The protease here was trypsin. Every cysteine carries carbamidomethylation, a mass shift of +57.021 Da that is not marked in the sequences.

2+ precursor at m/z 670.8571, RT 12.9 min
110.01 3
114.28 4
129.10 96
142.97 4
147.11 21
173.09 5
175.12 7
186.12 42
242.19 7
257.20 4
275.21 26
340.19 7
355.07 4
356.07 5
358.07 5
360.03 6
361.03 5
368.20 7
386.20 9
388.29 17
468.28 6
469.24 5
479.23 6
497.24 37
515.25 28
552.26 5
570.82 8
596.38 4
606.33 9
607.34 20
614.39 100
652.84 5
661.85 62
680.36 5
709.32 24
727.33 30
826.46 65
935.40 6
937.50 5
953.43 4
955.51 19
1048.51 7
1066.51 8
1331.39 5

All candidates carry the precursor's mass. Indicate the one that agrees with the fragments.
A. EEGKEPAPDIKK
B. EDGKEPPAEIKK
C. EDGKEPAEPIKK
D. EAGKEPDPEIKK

Choose D, EAGKEPDPEIKK.

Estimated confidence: confident, 99%
Ions assigned:
  129.10 y1-H2O
  147.11 y1
  173.09 a2
  186.12 int(GK)
  242.19 int(IK)
  257.20 y2-H2O
  275.21 y2
  340.19 int(PEI)
  368.20 b4-H2O
  386.20 b4
  388.29 y3
  468.28 int(PEIK)
  497.24 b5-H2O
  515.25 b5
  570.82 y10++
  596.38 y5-H2O
  606.33 y11++
  614.39 y5
  661.85 prec-H2O++
  680.36 int(PDPEIK)
  709.32 b7-H2O
  727.33 b7
  826.46 y7
  935.40 b9-H2O
  937.50 y8-H2O
  953.43 b9
  955.51 y8
  1066.51 b10